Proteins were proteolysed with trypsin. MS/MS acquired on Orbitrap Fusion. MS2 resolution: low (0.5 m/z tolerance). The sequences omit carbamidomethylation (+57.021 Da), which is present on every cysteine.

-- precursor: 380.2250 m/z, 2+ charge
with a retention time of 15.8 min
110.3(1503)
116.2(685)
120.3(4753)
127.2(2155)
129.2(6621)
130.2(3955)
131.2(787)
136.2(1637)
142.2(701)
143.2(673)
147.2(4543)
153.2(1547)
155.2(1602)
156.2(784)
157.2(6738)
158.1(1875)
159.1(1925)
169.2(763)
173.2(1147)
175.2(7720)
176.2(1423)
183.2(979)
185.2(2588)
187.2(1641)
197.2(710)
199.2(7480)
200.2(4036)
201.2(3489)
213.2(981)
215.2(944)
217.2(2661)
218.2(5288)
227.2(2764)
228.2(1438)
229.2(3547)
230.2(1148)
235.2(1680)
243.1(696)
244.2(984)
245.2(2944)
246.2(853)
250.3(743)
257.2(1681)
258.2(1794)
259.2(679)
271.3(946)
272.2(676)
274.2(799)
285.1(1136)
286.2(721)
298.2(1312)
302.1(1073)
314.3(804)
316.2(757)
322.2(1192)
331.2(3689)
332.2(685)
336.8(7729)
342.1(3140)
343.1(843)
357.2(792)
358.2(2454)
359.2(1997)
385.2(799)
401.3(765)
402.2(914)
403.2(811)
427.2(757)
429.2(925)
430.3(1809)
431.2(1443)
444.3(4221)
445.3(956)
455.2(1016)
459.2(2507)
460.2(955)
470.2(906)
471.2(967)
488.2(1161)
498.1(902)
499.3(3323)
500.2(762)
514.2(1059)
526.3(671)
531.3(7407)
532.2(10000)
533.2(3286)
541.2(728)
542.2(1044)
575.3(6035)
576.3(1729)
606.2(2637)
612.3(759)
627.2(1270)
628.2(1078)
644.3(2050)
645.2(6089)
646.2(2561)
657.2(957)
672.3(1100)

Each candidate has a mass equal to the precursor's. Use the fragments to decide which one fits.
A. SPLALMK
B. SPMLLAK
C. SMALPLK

B, that is, SPMLLAK. Compare the matched b and y ions: 6 for A, 11 for B and 9 for C.

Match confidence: 99%
Assigned peaks: 336.8 y6^2, 157.2 a2, 575.3 y5, 218.2 y2, 147.2 y1, 444.3 y4, 331.2 y3, 185.2 b2, 576.3 y5 13C, 298.2 b3-H2O, 672.3 y6, 542.2 b5, 445.3 y4 13C, 429.2 b4, 401.3 a4, 316.2 b3, 427.2 y4-NH3